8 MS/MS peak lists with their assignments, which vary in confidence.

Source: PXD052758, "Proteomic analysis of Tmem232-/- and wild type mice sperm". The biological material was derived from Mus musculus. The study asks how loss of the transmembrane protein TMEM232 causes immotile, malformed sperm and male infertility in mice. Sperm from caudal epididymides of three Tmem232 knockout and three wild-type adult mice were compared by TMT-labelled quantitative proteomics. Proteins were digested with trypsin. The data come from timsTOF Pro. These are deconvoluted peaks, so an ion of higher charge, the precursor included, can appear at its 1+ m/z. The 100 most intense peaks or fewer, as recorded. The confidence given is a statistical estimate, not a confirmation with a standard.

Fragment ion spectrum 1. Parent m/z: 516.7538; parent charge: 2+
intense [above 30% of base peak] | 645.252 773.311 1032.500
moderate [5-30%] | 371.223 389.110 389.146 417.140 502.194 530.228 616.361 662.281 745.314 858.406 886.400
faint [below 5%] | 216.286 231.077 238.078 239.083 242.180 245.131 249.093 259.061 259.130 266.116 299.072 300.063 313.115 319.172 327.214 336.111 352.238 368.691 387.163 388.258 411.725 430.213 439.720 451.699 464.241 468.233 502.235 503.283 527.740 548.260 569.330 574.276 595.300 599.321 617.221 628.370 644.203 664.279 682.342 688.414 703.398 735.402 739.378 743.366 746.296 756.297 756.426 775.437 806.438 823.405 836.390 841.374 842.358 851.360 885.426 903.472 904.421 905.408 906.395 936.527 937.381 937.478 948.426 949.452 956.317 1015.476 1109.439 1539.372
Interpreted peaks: y3 +QLK = 388.258; y4 +D = 503.283; y5 +L = 616.361; y7 +S(-h2o)A = 756.426; b4 = 417.140; b5 +L = 530.228; b6 +D = 645.252; b7 +Q = 773.311; b8 +L = 886.400; y3-NH3 = 371.223; b7-NH3 = 756.297; a2 = 249.093; a4 = 389.146; a5 = 502.235; a7 = 745.314; a8 = 858.406; precursor = 1032.500
Assignment: M(ox)ES(-h2o)ALDQLK - 0.40; alternatively M(ox)E(-h2o)SALDQLK - 0.35

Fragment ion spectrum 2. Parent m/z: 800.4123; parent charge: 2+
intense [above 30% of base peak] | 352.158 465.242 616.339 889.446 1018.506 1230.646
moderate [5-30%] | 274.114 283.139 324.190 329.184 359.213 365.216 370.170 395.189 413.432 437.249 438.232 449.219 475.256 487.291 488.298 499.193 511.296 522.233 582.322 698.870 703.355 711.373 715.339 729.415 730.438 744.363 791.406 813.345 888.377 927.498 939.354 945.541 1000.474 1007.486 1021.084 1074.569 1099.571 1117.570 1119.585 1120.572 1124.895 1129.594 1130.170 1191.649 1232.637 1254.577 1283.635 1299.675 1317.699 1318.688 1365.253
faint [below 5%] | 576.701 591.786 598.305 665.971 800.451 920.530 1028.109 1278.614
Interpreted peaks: y4 = 487.291; y5 +E = 616.339; y6 +L = 729.415; y7 +C(cam) = 889.446; y8 +E = 1018.506; y9 +V = 1117.570; y10 +L = 1230.646; y11 +S = 1317.699; b3 +(+26)-AGQ = 283.139; b4 +S = 370.170; b6 +LV = 582.322; b7 +E = 711.373; y8-H2O = 1000.474; y9-H2O = 1099.571; y11-H2O = 1299.675; b4-H2O = 352.158; b5-H2O = 465.242; precursor-H2O 2+ = 791.406
Assignment: (+26)-AGQSLVEC(cam)LEQALR - 0.85
Calculated monoisotopic mass: 1598.8086 Da | Mass error: +0.9 ppm | Explained intensity: 54% | Bonds covered: 8 of 13 | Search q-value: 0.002 | Protein: Ectonucleoside triphosphate diphosphohydrolase 2 (Entpd2, O55026) | Position in protein: 92-105

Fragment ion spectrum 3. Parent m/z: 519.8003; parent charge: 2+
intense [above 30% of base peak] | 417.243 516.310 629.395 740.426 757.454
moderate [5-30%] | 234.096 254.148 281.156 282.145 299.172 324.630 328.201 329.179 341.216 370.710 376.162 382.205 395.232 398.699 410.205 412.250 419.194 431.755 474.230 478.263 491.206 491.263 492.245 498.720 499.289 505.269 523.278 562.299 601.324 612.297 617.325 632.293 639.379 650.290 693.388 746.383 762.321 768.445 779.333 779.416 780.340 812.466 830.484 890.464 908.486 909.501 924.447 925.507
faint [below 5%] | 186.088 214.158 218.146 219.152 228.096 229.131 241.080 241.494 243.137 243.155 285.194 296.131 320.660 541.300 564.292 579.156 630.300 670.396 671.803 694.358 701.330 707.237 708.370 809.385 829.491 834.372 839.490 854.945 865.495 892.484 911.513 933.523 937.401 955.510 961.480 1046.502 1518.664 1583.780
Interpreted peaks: y2 +AK = 218.146; y4 +AQ = 417.243; y5 +V = 516.310; y6 +I = 629.395; y7 +Q = 757.454; y9 +N(-nh3)A = 925.507; b3 +IN(-nh3)A = 282.145; b4 +Q = 410.205; b5 +I = 523.278; b7 +VA = 693.388; b9 +QA = 892.484; y3-NH3 = 329.179; y5-NH3 = 499.289; y7-NH3 = 740.426; y9-NH3 = 908.486; b5-H2O = 505.269; a3 = 254.148; a4 = 382.205; int VAQ = 299.172; int QIV = 341.216; int AQIV = 412.250
Assignment: IN(-nh3)AQIVAQAK - 0.65; alternatively INAQ(-nh3)IVAQAK - 0.10

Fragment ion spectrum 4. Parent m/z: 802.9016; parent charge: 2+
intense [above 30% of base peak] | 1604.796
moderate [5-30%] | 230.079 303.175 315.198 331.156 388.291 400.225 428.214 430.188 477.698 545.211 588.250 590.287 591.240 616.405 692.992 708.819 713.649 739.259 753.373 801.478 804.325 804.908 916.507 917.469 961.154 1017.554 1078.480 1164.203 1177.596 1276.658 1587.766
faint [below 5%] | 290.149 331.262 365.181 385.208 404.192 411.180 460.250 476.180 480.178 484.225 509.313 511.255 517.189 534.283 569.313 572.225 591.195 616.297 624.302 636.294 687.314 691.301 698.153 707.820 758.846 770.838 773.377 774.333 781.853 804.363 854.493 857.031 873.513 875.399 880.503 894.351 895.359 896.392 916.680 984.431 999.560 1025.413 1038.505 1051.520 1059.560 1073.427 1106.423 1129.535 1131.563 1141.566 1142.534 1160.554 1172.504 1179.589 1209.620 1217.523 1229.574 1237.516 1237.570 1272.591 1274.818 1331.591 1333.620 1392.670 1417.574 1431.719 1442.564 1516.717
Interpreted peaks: y3 +IKK = 388.291; y5 +DL = 616.405; y8 +N(deam)GQ = 916.507; y9 +T = 1017.554; y10 +C(cam) = 1177.596; y11 +V = 1276.658; y13 2+ +ND = 753.373; b4 = 428.214; b5 +C(cam) = 588.250; b11 = 1217.523; y9-H2O = 999.560; y10-NH3 = 1160.554; b4-NH3 = 411.180; precursor = 1604.796; int DVC(cam)T = 476.180
Assignment: VNDVC(cam)TN(deam)GQDLIKK - 0.80; alternatively VNDVC(cam)TNGQ(deam)DLIKK - 0.10
Protein: Spectrin alpha chain, non-erythrocytic 1 (Sptan1, P16546) | Position in protein: 1926-1939

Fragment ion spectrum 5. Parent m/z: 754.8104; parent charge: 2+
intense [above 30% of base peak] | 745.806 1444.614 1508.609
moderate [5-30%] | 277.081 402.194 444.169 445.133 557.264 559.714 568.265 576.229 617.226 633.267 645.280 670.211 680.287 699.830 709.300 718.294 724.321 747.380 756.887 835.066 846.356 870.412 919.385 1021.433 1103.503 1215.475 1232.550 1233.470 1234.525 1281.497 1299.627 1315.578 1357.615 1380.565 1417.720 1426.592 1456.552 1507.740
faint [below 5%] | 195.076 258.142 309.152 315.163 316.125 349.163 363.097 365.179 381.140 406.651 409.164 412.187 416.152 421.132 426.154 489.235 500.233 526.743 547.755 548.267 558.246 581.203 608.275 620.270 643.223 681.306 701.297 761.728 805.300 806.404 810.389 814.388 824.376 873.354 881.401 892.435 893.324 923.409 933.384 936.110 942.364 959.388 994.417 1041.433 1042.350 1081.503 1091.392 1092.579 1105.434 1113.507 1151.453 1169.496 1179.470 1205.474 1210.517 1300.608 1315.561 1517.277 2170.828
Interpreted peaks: y5 = 718.294; y6 +Q = 846.356; y7 +S = 933.384; y9 +GL = 1103.503; y10 +E = 1232.550; b2 +EM(ox) = 277.081; b5 +EGL = 576.229; b8 +SQQ = 919.385; b10 +YE(na) = 1233.470; y2-H2O = 258.142; y3-H2O = 409.164; y11-CH4SO = 1315.578; b4-H2O = 445.133; b10-H2O = 1215.475; a10 = 1205.474; precursor-H2O 2+ = 745.806; precursor = 1508.609
Assignment: EM(ox)EGLSQQYEEK + a sodium ion in place of a proton (+21.982 Da) (site open) - 0.40

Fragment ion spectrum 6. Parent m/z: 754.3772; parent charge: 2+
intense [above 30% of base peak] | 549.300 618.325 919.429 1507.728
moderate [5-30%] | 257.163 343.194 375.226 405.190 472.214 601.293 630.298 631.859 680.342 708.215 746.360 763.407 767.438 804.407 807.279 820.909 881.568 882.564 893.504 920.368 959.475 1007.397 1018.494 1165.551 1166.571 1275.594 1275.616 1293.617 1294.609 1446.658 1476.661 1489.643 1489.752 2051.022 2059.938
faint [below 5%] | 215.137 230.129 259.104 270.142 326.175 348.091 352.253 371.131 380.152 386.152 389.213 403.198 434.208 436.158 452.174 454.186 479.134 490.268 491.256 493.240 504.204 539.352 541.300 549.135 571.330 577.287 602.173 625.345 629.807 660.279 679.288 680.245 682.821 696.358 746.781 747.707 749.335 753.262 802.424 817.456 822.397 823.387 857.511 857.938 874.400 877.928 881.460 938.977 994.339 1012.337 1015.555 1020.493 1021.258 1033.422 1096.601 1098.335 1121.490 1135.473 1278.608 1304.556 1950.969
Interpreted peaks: -
Assignment: no peptide assigned

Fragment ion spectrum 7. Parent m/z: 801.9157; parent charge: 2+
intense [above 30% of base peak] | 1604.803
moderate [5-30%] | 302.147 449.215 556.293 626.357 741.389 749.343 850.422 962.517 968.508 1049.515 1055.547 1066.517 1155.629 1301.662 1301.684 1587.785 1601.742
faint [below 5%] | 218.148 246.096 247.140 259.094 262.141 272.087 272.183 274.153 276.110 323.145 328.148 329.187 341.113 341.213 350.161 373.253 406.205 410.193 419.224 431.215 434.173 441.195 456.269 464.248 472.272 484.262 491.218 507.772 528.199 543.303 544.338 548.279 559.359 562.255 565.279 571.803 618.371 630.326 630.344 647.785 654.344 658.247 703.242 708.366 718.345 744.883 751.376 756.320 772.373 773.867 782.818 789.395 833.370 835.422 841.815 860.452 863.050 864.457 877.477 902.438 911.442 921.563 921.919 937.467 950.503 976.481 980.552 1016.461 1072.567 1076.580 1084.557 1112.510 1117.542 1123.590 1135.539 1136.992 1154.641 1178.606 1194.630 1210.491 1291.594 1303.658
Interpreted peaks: y2 +AK = 218.148; y6 = 626.357; y7 +D = 741.389; y9 +NI = 968.508; y10 +S = 1055.547; y12 +FV = 1301.684; b2 +VW(ox) = 302.147; b3 +F = 449.215; b4 +V = 548.279; b6 +SN = 749.343; b10 = 1135.539; y8-NH3 2+ = 419.224; y9-H2O = 950.503; b3-H2O = 431.215; b9-H2O = 1016.461; b10-H2O = 1117.542; a2 = 274.153
Assignment: VW(ox)FVSNIDGTHIAK - 0.75

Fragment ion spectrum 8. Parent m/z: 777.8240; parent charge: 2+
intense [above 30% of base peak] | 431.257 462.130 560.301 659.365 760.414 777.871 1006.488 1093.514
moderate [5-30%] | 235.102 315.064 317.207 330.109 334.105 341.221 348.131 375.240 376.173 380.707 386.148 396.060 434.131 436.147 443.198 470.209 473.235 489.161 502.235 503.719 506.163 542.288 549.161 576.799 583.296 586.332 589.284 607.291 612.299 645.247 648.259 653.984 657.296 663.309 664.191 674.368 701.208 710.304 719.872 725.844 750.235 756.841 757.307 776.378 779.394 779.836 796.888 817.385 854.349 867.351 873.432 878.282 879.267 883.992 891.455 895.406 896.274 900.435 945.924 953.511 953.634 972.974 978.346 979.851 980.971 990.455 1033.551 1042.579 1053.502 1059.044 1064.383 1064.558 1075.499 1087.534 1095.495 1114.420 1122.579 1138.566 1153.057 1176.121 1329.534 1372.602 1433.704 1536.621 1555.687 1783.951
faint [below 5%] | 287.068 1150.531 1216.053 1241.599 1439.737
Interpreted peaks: y5 = 431.257; y6 +E = 560.301; y7 +V = 659.365; y8 +T = 760.414; y8 2+ = 380.707; y9 +M = 891.455; y10 +D = 1006.488; y11 +S = 1093.514; b2 +C(triox)Y = 315.064; b3 +F = 462.130; b4 +S = 549.161; b5 +D = 664.191; b7 +MT = 896.274; y6-H2O = 542.288; y11-H2O = 1075.499; a2 = 287.068; a3 = 434.131; int SDM = 334.105
Assignment: C(triox)YFSDMTVEGGGLK - 0.85
Calculated monoisotopic mass: 1553.6378 Da | Mass error: -2.8 ppm | Explained intensity: 48% | Bonds covered: 8 of 13 | Protein: Ly6/PLAUR domain containing 11 (Lypd11, Q8CFJ5) | Position in protein: 113-126